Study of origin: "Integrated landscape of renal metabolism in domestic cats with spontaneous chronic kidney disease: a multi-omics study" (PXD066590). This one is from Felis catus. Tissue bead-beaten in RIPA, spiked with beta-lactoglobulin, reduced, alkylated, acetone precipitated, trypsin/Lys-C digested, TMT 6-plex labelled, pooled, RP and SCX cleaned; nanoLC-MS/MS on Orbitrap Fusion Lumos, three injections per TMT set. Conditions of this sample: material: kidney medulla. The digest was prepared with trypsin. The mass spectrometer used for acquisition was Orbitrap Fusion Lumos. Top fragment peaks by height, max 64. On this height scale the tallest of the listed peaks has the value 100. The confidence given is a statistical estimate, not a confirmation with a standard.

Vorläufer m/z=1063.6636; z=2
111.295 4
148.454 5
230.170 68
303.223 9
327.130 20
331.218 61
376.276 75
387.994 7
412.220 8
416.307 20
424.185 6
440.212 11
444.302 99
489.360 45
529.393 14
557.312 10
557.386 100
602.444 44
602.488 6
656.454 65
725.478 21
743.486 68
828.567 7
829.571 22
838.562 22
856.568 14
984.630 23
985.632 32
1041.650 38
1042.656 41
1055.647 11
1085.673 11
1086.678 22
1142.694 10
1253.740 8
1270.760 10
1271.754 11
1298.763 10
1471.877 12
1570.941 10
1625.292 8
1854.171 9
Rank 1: (+229.16)-TIIVSIQTPDNILIK(+229.16) (0.99)
Modified residues: a TMT 6/10/11-plex tag on the N-terminus and a TMT 6/10/11-plex tag on K15
Formula: C92[13C]8H174N20[15N]2O27
Monoisotopic mass: 2125.3128 Da
Mass error: -0.1 ppm
Explained intensity: 85%
Backbone bonds with an ion: 12 of 14
Measured neutral mass: 2125.313 Da
Residues whose order the peaks leave open: P9-D10, N11-I12
Matched peaks: 557.386 (b3), 444.302 (b2), 376.276 (y1), 743.486 (b5), 230.170 (tag ion), 656.454 (b4), 331.218 (b1), 489.360 (y2), 602.444 (y3), 1042.656 (y7 M+1), 1041.650 (y7), 984.630 (b7), 829.571 (y5), 838.562 (b6-H2O), 725.478 (b5-H2O), 327.130 (int(PDN)), 416.307 (a2), 529.393 (a3), 856.568 (b6), 1085.673 (b8), 1271.754 (y9 M+1), 440.212 (int(PDNI)), 1142.694 (y8), 1270.760 (y9), 303.223 (a1), 1253.740 (y9-NH3)